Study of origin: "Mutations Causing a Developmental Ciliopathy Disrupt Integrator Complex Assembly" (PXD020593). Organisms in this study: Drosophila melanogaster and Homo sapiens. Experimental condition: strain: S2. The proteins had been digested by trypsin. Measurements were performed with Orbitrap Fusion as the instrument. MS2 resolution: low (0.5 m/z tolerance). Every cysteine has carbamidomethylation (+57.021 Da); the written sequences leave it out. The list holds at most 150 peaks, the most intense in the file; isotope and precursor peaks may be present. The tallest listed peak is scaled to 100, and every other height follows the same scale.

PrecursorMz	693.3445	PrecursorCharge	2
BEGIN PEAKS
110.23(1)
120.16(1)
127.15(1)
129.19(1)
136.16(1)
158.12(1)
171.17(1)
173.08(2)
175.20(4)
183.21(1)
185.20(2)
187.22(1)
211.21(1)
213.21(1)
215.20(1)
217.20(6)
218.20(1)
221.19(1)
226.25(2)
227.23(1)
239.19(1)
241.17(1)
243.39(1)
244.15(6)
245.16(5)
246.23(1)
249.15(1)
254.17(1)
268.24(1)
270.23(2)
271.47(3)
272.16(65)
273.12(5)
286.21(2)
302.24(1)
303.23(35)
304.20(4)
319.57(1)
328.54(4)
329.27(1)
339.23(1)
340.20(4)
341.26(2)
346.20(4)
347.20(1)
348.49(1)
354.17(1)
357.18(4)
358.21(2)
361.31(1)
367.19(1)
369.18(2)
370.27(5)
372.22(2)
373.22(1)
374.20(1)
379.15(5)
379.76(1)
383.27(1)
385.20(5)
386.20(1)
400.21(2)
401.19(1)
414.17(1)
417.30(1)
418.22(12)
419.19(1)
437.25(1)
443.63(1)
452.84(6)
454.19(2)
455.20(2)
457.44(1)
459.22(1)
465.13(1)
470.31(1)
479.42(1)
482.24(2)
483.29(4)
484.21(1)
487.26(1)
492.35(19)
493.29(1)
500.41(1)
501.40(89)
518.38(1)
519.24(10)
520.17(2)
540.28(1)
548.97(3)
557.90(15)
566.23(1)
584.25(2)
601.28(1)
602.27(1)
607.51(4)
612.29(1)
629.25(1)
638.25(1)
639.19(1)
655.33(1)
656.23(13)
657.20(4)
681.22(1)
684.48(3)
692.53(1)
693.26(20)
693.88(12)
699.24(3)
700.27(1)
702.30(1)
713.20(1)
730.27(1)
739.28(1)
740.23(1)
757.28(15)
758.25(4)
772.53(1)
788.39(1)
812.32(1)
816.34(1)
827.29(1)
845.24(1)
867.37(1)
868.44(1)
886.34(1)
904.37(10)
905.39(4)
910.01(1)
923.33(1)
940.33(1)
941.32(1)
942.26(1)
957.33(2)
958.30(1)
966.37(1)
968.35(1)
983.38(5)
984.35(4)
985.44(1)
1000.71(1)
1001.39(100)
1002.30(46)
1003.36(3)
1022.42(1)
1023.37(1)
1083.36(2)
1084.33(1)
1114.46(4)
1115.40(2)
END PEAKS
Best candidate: GDVLPFTHTN[+0.9840]GAR
Reliability: almost certain, 99%
Alternatives: none close
Modified residues: deamidation on N10 | Error: +0.7 ppm | Matched intensity: 72% | Bond coverage: 10 of 12 | Species: Drosophila melanogaster | Residues whose order the peaks leave open: G1-D2, G11-A12
Labelled peaks: 173.08 is b2; 175.20 is y1; 244.15 is a3; 272.16 is b3; 286.21 is y3-NH3; 303.23 is y3; 357.18 is a4; 379.15 is y7(2+); 385.20 is b4; 386.20 is b4+i; 400.21 is y4-H2O; 418.22 is y4; 419.19 is y4+i; 452.84 is y8(2+); 492.35 is y9-H2O(2+); 501.40 is y9(2+); 519.24 is y5; 520.17 is y5+i; 557.90 is y10(2+); 607.51 is y11(2+); 656.23 is y6; 657.20 is y6+i; 684.48 is prec-H2O(2+); 757.28 is y7; 758.25 is y7+i; 904.37 is y8; 905.39 is y8+i; 983.38 is y9-H2O; 1001.39 is y9; 1002.30 is y9+i; 1114.46 is y10; 1115.40 is y10+i